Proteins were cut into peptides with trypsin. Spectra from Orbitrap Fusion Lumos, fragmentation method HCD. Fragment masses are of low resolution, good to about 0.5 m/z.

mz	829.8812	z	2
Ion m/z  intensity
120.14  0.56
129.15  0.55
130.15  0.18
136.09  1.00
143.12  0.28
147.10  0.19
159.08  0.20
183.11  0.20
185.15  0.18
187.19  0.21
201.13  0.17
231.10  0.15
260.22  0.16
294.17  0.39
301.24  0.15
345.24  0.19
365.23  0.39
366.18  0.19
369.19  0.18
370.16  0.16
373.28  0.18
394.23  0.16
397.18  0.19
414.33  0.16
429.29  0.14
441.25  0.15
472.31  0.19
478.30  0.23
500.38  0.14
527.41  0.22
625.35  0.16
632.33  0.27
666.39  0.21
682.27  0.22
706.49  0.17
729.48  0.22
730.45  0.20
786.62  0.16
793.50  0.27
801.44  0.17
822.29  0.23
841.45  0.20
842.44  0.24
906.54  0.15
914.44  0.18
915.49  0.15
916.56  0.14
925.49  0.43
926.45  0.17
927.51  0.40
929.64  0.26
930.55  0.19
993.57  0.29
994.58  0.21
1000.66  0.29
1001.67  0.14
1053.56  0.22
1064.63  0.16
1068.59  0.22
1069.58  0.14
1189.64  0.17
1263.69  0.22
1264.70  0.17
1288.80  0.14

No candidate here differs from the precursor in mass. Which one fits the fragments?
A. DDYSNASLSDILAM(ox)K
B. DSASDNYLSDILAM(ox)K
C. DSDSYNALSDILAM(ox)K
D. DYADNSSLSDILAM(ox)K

DDYSNASLSDILAM(ox)K, labeled A. The counts of b and y ions that match are 14 for A, 10 for B, 10 for C and 11 for D.

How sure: 0.99
Annotated peaks: 129.15 = y1-H2O, 136.09 = imm(Y), 147.10 = y1, 231.10 = b2, 294.17 = y2, 365.23 = y3, 394.23 = b3, 478.30 = y4, 666.39 = b6, 706.49 = y6, 793.50 = y7, 906.54 = y8, 993.57 = y9, 994.58 = y9 13C, 1064.63 = y10, 1068.59 = b10, 1069.58 = b10 13C